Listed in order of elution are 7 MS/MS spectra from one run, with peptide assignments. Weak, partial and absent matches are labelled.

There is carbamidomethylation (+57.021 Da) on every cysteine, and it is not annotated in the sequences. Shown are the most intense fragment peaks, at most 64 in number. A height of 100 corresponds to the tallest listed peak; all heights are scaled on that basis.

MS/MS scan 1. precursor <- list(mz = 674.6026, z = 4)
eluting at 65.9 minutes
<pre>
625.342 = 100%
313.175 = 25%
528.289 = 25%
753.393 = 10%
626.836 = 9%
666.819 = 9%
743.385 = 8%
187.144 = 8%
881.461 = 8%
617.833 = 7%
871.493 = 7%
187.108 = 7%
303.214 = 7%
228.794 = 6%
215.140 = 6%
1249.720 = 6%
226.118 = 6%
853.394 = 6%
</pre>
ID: SVEKEVAKT[Phospho]PQKPQLAQQPPQQR
Confidence: probable, 90%
Fragment assignments: 187.108 is b(2), 226.118 is int(PQ), 313.175 is y(5)++, 528.289 is y(4), 625.342 is y(5), 753.393 is y(6), 871.493 is b(8), 881.461 is y(7)

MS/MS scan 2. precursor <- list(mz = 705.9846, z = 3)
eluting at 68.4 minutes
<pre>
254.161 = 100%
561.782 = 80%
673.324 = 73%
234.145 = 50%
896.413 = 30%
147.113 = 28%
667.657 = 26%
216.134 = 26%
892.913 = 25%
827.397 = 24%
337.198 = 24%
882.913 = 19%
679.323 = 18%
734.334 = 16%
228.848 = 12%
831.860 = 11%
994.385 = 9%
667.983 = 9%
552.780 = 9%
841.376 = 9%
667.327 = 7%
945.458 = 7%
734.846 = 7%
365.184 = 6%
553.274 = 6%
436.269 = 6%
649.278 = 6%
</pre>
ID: RPT[Phospho]VDTEDQRSEVSAMSK
Confidence: probable, 90%
Fragment assignments: 147.113 is y(1), 216.134 is y(2)-H2O, 234.145 is y(2), 254.161 is b(2), 337.198 is b(3)-H3PO4, 365.184 is y(3), 436.269 is b(4)-H3PO4, 552.780 is y(10)-H2O++, 553.274 is y(10)-NH3++, 561.782 is y(10)++, 649.278 is b(5), 673.324 is precursor-H3PO4+++, 734.334 is y(13)++, 827.397 is b(15)-H3PO4++, 831.860 is b(14)-H2O++, 841.376 is y(15)++, 882.913 is y(16)-H3PO4++, 892.913 is b(16)-H3PO4++, 896.413 is b(8)-H3PO4, 994.385 is b(8)

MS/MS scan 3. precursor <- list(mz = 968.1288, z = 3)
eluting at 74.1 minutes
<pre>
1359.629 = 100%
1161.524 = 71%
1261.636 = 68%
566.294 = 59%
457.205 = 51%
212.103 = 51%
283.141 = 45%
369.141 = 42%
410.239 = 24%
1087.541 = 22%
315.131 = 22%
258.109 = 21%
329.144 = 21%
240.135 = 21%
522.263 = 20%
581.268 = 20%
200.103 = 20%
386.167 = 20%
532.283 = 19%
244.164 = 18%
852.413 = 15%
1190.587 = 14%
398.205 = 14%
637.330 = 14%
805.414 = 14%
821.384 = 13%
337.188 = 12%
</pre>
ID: AQDAAPAPASAAPAAPNAPTPTAQQQPS[Phospho]PK
Confidence: probable, 90%
Fragment assignments: 200.103 is b(2), 212.103 is int(PN), 240.135 is int(AAP), 244.164 is y(2), 258.109 is int(DAA), 283.141 is int(APN), 315.131 is b(3), 337.188 is int(APAP), 369.141 is b(4)-NH3, 386.167 is b(4), 398.205 is int(PTAQ), 410.239 is y(4)-H3PO4, 457.205 is b(5), 522.263 is int(PAAPNA), 532.283 is y(10)-H3PO4++, 581.268 is y(10)++, 821.384 is y(15)++, 1161.524 is y(10), 1190.587 is b(14), 1359.629 is y(12)

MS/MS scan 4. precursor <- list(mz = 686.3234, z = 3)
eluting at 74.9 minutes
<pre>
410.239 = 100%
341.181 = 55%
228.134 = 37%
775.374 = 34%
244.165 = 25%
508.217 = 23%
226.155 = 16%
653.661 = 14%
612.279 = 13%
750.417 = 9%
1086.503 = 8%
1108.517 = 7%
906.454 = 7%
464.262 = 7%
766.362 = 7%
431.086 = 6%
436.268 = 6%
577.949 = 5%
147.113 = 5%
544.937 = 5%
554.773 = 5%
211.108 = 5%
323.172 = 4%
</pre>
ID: LNVHLEEASDTPKDPS[Phospho]PK
Confidence: probable, 90%
Fragment assignments: 147.113 is y(1), 211.108 is b(2)-NH3, 226.155 is y(2)-H2O, 228.134 is b(2), 244.165 is y(2), 341.181 is int(PKD), 410.239 is y(4)-H3PO4, 436.268 is a(4), 464.262 is b(4), 508.217 is y(4), 554.773 is b(10)++, 653.661 is precursor-H3PO4+++, 750.417 is y(7)-H3PO4, 775.374 is b(14)++, 1108.517 is b(10)

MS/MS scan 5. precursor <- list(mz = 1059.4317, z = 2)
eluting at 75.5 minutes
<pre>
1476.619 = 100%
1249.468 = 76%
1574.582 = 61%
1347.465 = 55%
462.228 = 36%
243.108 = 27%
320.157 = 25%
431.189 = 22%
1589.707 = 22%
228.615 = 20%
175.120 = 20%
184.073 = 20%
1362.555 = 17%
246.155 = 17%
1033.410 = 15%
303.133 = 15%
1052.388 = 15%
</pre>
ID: STNQLGGISEES[Phospho]EEDSEAR
Confidence: probable, 95%
Fragment assignments: 175.120 is y(1), 243.108 is int(NQ), 246.155 is y(2), 303.133 is b(3), 431.189 is b(4), 462.228 is y(4), 1033.410 is y(9)-H3PO4, 1249.468 is y(11)-H3PO4, 1347.465 is y(11), 1362.555 is y(12)-H3PO4, 1476.619 is y(14)-H3PO4, 1574.582 is y(14), 1589.707 is y(15)-H3PO4

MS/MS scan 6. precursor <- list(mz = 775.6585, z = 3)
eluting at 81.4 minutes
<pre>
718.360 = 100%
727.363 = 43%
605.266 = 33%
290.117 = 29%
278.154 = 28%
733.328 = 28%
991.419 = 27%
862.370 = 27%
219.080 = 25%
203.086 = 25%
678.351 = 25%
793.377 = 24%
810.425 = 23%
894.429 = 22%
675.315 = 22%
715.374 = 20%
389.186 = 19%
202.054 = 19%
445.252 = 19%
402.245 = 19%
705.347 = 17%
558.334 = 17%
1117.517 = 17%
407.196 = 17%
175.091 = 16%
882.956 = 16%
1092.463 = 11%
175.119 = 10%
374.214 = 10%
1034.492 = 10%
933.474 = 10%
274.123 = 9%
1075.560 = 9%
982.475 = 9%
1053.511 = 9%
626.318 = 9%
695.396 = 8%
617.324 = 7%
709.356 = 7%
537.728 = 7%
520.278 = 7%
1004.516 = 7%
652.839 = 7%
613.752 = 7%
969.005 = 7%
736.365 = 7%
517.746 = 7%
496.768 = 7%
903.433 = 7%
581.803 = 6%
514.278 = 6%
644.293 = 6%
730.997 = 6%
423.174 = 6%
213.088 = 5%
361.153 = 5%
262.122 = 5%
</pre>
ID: FRDADQEETTS[Phospho]ATDSAIEMK
Confidence: probable, 90%
Other possibilities: FRDADQEETT[Phospho]SATDSAIEMK [unlikely, 5%]
Positional isomers that this scan does not fully resolve.
Fragment assignments (best match): 278.154 is y(2), 389.186 is y(3)-H2O, 407.196 is y(3), 423.174 is b(7)-NH3++, 517.746 is y(10)-H3PO4++, 520.278 is y(4), 537.728 is b(9)-H2O++, 605.266 is b(5), 678.351 is y(6), 733.328 is b(6), 793.377 is y(7), 862.370 is b(7), 894.429 is y(8), 991.419 is b(8), 1034.492 is y(10)-H3PO4, 1092.463 is b(9)

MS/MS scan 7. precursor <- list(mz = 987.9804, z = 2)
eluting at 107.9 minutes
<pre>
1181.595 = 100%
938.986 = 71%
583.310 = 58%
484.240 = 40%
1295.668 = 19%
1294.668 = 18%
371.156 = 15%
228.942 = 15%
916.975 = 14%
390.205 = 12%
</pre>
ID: S[Phospho]TEALVLPLHESIDTNR
Confidence: likely, 70%
Other possibilities: ST[Phospho]EALVLPLHESIDTNR [unlikely, 20%]
Positional isomers that this scan does not fully resolve.
Fragment assignments (best match): 371.156 is b(4)-H3PO4, 390.205 is y(3), 484.240 is b(5)-H3PO4, 583.310 is b(6)-H3PO4, 938.986 is precursor-H3PO4++, 1181.595 is y(10), 1294.668 is y(11), 1295.668 is y(11) isotope

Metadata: Origin (species): Caenorhabditis elegans. The study asks how C. elegans encodes a learned salt concentration, and seeks neuronal targets of the kinase PKC-1. Neuron-specific proteins were biotinylated by pan-neuronal TurboID and enriched with streptavidin. Total and phosphopeptide profiles were then compared between pkc-1 loss-of-function mutants and worms expressing gain-of-function pkc-1 pan-neuronally, in triplicate. Sample details: material: whole animals, neuronal proteins labelled by TurboID; genotype: pan-neuronal pkc-1(A160E) gain of function; pan-neuronal TurboID; time: young adult; extract: streptavidin-enriched proteins, phosphopeptides. Peptides were generated by digestion with trypsin. Instrument: Q Exactive HF (fragmentation by HCD).